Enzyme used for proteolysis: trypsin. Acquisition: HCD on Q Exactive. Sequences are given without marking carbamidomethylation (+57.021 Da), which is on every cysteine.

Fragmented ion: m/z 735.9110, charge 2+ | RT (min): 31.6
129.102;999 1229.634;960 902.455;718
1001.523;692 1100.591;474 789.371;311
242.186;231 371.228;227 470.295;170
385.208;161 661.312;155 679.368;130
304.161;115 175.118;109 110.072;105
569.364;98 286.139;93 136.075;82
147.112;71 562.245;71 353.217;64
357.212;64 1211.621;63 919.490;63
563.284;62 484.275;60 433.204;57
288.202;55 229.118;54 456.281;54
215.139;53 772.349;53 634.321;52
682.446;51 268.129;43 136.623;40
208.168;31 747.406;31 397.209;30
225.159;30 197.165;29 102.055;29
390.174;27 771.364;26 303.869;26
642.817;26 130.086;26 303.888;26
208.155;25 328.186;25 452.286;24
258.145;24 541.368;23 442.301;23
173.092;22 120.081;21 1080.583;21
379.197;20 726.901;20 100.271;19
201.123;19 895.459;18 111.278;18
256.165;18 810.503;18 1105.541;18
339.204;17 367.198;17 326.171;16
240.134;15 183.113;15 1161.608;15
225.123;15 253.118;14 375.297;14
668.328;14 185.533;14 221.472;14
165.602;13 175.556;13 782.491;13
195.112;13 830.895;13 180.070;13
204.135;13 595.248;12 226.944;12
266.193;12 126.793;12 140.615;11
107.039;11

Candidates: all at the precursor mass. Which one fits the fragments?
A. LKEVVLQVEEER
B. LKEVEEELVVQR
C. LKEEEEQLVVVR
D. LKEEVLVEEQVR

Selected: A, LKEVVLQVEEER.

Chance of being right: 99%
What each peak is: Imm-E 102.055 | y1 175.118 | internal EV-CO 201.123 | b2-NH3 225.159 | internal EV 229.118 | internal KE-H2O 240.134 | b2 242.186 | internal KE 258.145 | y2 304.161 | internal EVV 328.186 | internal KEV-H2O 339.204 | b3-H2O 353.217 | internal KEV 357.212 | b3 371.228 | y3 433.204 | a4 442.301 | b4-H2O 452.286 | internal KEVV 456.281 | b4 470.295 | a5 541.368 | y4 562.245 | b5 569.364 | y5 661.312 | y11 2+ 679.368 | b6 682.446 | precursor-H2O 2+ 726.901 | y6-H2O 771.364 | y6-NH3 772.349 | y6 789.371 | b7 810.503 | y7 902.455 | y8 1001.523 | y9 1100.591 | y10-H2O 1211.621 | y10 1229.634